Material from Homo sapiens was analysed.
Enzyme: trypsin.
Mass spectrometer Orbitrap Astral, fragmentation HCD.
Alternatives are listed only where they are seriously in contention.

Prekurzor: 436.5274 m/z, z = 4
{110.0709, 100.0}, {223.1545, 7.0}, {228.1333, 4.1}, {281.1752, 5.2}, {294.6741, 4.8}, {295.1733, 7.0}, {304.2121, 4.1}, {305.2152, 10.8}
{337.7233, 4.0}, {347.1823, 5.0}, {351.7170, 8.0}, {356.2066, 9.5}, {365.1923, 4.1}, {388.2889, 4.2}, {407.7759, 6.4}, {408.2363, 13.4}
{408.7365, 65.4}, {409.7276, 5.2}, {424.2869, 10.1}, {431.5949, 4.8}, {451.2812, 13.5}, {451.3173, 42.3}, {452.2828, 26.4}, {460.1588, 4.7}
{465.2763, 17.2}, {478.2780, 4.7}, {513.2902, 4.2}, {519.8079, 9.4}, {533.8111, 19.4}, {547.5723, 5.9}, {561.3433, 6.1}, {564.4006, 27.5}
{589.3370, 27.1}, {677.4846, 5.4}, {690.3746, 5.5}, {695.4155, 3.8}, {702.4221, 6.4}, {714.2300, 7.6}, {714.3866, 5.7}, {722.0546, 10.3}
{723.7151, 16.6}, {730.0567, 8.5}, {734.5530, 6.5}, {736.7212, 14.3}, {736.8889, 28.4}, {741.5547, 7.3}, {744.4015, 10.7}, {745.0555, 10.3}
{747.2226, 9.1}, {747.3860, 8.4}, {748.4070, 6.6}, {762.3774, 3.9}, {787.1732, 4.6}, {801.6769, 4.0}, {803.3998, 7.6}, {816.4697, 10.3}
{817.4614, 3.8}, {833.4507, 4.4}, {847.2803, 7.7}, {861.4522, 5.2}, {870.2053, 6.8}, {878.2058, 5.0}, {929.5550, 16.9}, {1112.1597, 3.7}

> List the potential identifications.
1. (+304.21)-FHINIHILK(+304.21) (very high)

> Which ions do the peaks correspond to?
110.0709 -> imm. H, 228.1333 -> int. IN, 295.1733 -> b2++, 305.2152 -> whole tag, 351.7170 -> b3++, 356.2066 -> b6+++, 365.1923 -> int. HIN, 407.7759 -> y4++, 408.7365 -> b4++, 424.2869 -> a1, 431.5949 -> b8+++, 451.3173 -> y1, 452.2828 -> b1, 465.2763 -> b5++, 478.2780 -> int. HINI, 533.8111 -> b6++, 561.3433 -> a2, 564.4006 -> y2, 589.3370 -> b2, 677.4846 -> y3, 702.4221 -> b3, 816.4697 -> b4, 929.5550 -> b5

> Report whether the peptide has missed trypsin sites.
No, none.